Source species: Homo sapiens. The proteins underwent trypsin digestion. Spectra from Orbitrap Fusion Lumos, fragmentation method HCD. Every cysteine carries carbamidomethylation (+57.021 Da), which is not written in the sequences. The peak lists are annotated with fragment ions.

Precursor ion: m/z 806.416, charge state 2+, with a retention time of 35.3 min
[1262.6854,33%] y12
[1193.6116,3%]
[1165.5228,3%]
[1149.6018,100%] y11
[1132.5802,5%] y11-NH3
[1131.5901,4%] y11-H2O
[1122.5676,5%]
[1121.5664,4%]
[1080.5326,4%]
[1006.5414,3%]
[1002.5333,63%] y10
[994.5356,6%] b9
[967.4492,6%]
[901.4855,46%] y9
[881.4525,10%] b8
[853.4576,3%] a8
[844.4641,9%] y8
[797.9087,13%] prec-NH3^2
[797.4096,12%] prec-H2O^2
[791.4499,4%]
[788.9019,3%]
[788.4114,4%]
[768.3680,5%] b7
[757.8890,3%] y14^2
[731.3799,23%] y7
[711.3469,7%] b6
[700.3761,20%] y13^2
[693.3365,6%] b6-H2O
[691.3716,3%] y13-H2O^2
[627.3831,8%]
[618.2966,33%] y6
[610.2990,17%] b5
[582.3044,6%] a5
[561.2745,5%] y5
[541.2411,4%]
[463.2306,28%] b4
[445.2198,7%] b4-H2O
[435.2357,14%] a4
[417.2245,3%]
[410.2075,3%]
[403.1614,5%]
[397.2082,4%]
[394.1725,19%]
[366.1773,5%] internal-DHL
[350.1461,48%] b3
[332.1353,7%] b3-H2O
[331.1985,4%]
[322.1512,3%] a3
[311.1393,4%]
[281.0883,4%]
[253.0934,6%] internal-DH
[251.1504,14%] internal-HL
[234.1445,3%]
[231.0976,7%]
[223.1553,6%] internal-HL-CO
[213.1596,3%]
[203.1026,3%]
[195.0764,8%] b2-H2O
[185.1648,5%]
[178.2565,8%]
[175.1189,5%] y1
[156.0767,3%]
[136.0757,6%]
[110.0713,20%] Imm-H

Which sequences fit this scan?
PDHLFTGLIGGTNNR
Chance of being right: 99%
Not ruled out: n/a

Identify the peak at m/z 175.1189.
The ion at m/z 175.1189 is y1, corresponding to the last residue (R), charge 1+.

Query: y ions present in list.
y1, y5, y6, y7, y8, y9, y10, y11, y12, y13 and y14.

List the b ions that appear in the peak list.
b3, b4, b5, b6, b7, b8 and b9.

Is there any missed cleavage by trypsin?
None were missed.